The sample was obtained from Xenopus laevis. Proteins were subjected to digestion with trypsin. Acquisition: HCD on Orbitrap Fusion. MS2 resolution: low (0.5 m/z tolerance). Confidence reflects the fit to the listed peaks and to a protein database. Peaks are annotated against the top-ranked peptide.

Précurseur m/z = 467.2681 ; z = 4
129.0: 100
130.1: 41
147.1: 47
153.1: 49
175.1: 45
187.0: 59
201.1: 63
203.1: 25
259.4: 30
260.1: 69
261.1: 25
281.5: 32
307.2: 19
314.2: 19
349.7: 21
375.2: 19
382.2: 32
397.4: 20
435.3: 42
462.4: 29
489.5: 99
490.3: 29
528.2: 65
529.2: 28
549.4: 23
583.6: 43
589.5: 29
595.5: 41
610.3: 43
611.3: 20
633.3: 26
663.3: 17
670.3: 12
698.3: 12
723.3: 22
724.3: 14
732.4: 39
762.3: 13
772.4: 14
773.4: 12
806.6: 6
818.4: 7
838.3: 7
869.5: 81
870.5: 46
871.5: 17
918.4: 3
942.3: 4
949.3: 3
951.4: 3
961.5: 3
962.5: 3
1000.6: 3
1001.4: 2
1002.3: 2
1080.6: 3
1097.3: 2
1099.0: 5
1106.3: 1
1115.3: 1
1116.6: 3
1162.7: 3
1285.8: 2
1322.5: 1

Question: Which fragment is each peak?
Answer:
147.1	y1
260.1	y2
375.2	y3
772.4	y7
869.5	y8
435.3	y8++
1000.6	y9
549.4	y10++
762.3	y15++
201.1	b4++
528.2	b5
698.3	b7
349.7	b7++
129.0	y1-H2O
1080.6	y10-NH3
382.2	b4-H2O
187.0	a2
670.3	y13++ or a7
529.2	b5 M+1
870.5	y8 M+1

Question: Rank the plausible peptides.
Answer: DVKGQIGAPMPGKVIDIK - 0.99